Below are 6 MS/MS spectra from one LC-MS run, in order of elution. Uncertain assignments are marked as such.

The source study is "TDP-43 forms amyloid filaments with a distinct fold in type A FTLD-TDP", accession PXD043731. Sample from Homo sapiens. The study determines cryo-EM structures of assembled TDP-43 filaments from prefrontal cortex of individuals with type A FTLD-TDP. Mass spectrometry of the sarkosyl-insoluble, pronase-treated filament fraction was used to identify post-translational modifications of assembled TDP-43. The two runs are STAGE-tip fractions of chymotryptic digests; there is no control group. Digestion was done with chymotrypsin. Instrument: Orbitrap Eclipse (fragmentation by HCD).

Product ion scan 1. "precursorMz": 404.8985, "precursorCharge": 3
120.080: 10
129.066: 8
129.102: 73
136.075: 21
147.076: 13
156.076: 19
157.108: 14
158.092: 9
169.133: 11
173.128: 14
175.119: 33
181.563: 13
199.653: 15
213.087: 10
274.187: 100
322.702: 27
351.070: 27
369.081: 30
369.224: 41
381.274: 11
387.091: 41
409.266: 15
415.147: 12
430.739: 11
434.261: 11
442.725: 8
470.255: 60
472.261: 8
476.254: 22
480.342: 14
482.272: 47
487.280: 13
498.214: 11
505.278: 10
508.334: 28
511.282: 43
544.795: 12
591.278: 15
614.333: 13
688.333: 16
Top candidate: RRLVPDSDVR [0.99]
Ion assignments:
b2^2 157.108
y1-NH3 158.092
y1 175.119
internal PD 213.087
y2 274.187
b6^2 369.224
b3-NH3 409.266
internal PDSD 415.147
b8^2 470.255
y4 476.254
b4-NH3 508.334
b9-NH3^2 511.282
y5 591.278
y6 688.333

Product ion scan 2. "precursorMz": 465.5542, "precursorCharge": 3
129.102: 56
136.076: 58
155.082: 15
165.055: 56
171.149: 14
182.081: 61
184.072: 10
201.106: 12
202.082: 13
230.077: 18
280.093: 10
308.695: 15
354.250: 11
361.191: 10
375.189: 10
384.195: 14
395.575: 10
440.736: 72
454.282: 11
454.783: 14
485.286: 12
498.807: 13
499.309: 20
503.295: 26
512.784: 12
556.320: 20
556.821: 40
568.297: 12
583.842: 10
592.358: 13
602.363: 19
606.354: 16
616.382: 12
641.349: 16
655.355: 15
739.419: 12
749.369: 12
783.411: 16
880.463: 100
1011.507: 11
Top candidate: NDGPMPQTREHL [0.90]
Ion assignments:
a2 202.082
b2 230.077
y7^2 440.736
y5 655.355
internal PQTREH 749.369
y6 783.411
y7 880.463
y8 1011.507

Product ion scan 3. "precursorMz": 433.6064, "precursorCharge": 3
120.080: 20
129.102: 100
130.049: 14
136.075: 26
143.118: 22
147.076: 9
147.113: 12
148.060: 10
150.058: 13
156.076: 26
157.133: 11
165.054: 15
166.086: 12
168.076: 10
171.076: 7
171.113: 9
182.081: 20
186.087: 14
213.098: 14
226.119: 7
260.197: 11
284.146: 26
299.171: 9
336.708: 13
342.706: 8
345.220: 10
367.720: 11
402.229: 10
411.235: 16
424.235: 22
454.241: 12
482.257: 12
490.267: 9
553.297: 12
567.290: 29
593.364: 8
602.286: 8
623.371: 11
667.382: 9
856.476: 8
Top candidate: LKALQEKVEIK [0.80]
Ion assignments:
y1-H2O 129.102
y1 147.113
y2 260.197
y10^2 593.364
y7-NH3 856.476

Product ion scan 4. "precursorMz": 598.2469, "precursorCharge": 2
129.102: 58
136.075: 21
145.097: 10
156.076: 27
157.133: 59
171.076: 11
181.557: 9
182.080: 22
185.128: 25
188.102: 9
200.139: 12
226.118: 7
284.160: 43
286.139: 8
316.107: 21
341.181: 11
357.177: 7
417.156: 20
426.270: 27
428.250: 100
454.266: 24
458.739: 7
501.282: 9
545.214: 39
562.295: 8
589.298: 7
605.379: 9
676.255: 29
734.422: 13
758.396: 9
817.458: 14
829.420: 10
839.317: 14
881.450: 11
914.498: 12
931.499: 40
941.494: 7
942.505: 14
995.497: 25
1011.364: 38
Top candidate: ALGDYMGATC(+57.02)H [0.99]
Ion assignments:
imm. Y 136.075
y1 156.076
a2 157.133
b2 185.128
internal LGD 286.139
y2 316.107
b4 357.177
y3 417.156
y5 545.214
y6 676.255
y7 839.317
y9 1011.364

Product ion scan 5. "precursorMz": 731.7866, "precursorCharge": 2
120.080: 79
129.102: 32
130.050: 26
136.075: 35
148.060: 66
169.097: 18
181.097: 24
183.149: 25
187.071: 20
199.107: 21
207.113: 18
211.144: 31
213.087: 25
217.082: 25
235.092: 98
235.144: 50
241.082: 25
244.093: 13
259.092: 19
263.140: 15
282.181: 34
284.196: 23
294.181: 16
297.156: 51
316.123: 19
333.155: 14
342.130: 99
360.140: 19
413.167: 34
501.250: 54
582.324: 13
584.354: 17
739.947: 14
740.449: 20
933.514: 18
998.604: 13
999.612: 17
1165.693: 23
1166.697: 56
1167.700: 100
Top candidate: YVGEGMEEGEFSE [0.85]
Ion assignments:
imm. F 120.080
y1-H2O 130.050
imm. Y 136.075
y1 148.060
y2-H2O 217.082
y2 235.092
a2 235.144
internal GEG 244.093
b2 263.140

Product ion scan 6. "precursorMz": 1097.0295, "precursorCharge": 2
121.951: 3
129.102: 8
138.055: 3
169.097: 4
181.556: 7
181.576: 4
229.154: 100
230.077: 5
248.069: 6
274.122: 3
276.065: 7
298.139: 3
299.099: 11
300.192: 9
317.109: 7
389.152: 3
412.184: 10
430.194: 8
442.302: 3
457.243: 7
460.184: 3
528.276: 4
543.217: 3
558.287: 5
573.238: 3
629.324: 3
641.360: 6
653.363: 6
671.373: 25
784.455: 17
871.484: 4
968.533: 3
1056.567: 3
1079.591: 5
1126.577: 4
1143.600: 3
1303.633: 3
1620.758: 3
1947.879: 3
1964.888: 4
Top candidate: DNSLKIISNASC(+57.02)TTN(+0.98)C(+57.02)LAPL [0.90]
Ion assignments:
internal AP 169.097
y2 229.154
b2 230.077
internal SC(+57.02) 248.069
internal C(+57.02)L 274.122
internal N(+0.98)C(+57.02) 276.065
b3-H2O 299.099
y3 300.192
b3 317.109
internal N(+0.98)C(+57.02)L 389.152
b4-H2O 412.184
b4 430.194
internal SLKI 442.302
internal N(+0.98)C(+57.02)LA 460.184
b5 558.287
b6-H2O 653.363
b6 671.373
b7 784.455
b8 871.484
b10 1056.567
b11-NH3 1126.577
b11 1143.600
b12 1303.633
b15 1620.758
b18-NH3 1947.879
b18 1964.888